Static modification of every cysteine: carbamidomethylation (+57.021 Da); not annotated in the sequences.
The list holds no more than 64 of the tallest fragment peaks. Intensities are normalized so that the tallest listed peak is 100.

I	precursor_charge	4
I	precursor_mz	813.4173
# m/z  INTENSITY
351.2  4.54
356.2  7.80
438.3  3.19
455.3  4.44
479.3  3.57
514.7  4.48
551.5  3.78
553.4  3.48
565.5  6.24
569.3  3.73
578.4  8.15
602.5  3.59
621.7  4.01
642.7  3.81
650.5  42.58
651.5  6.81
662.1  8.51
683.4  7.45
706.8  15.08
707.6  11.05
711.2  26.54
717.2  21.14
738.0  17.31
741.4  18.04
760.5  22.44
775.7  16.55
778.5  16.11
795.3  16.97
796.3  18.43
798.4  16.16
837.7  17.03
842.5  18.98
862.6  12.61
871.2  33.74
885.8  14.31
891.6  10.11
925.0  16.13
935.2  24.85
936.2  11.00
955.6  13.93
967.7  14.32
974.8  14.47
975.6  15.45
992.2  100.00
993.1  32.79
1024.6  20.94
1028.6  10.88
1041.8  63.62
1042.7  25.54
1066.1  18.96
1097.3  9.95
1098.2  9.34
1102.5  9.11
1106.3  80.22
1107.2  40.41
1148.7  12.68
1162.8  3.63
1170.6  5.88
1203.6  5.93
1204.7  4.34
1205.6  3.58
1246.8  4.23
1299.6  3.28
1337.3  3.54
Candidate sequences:
- SR[+6.0201]QELEQHSVDTASTSDAVTFITYVQSLK[+4.0251] (0.90)
Mods: a heavy SILAC label on R2 and a SILAC label on K29; Molecular formula: C133[13C]6H218[2H]4N38O51; Mass error: +0.1 ppm; Matched intensity: 25%; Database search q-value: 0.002; Protein: Cytoplasmic dynein 1 heavy chain 1 (DYNC1H1, Q14204); Position in protein: 1149-1177; Species: Homo sapiens; Measured neutral mass: 3249.640 Da
Peak annotations:
y3 351.2
y4 479.3
y5 578.4
y6 741.4
y7 842.5
y8 955.6
y9 1102.5
y10 1203.6
b9++ 551.5
b18++ 974.8
b18+++ 650.5
b19++ 1024.6
b20+++ 717.2
b21++ 1148.7
b24++ 1337.3
b25+++ 925.0
b26+++ 967.7
b20-H2O++ 1066.1
b23-H2O++ 1246.8
y10 isotope 1204.7

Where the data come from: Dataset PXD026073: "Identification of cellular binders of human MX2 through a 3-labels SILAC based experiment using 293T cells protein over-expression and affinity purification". Taxon: Homo sapiens. Protease used: trypsin. Spectrometer: LTQ Orbitrap Velos. The fragment scans are low resolution (about ±0.5 m/z).